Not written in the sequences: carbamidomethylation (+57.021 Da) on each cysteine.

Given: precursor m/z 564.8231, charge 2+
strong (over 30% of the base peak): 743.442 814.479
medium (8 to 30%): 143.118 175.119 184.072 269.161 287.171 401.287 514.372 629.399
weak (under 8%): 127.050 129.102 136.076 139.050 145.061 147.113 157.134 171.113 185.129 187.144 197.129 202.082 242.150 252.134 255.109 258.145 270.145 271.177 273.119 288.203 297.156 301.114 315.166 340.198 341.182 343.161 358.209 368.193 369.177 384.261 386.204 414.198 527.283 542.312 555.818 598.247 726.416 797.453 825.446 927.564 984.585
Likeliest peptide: GSGIANDIILR
Confidence: confident, 99%
Formula: C48H85N15O16 | Error: +1.6 ppm | Share of listed intensity explained: 89% | Bond coverage: 9 of 10 | Measured neutral mass: 1127.632 Da
Labelled peaks:
175.119	y1
288.203	y2
401.287	y3
514.372	y4
629.399	y5
743.442	y6
814.479	y7
927.564	y8
984.585	y9
145.061	b2
202.082	b3
315.166	b4
386.204	b5
271.177	y2-NH3
384.261	y3-NH3
726.416	y6-NH3
797.453	y7-NH3
127.050	b2-H2O
184.072	b3-H2O
297.156	b4-H2O
368.193	b5-H2O
598.247	b7-NH3
287.171	a4
358.209	a5
555.818	precursor-H2O(2+)
143.118	GI-CO internal
157.134	IA-CO internal
171.113	GI internal
185.129	IA internal
242.150	GIA internal
258.145	SGI internal
301.114	AND internal
343.161	NDI internal
414.198	IAND internal

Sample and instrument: The study covers Sulfurospirillum multivorans and Sulfurospirillum cavolei NBRC 109482. The sample: material: cells; extract: crude extract, short SDS gel cleanup. Proteins were cut into peptides with trypsin. The peptide ions were fragmented by HCD; the mass spectrometer was Orbitrap Fusion.